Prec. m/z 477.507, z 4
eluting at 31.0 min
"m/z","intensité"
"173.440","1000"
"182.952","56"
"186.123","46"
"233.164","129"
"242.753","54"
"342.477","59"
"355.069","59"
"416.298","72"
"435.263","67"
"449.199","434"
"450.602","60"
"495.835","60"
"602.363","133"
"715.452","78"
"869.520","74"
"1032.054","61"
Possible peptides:
* GKPTNSEFIAM[Oxidation]IADKLR (0.90)
Mods: oxidation on M11
Calculated monoisotopic mass: 1905.9982 Da
Explained intensity: 16%
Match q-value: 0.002
Order not fixed by the main ion series: G1-K2, P3-M11, A13-D14, K15-R17
Annotation: 186.123 [b2], 416.298 [y3], 602.363 [y5], 715.452 [y6], 869.520 [y8-CH4SO]

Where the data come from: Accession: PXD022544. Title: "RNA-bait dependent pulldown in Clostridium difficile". Origin (species): Clostridioides difficile 630. Sample conditions: strain: 630; material: cell lysate; extract: RNA-bait pull-down eluate (streptavidin beads). The digesting enzyme was trypsin. How were the spectra acquired? On Orbitrap Fusion, using HCD.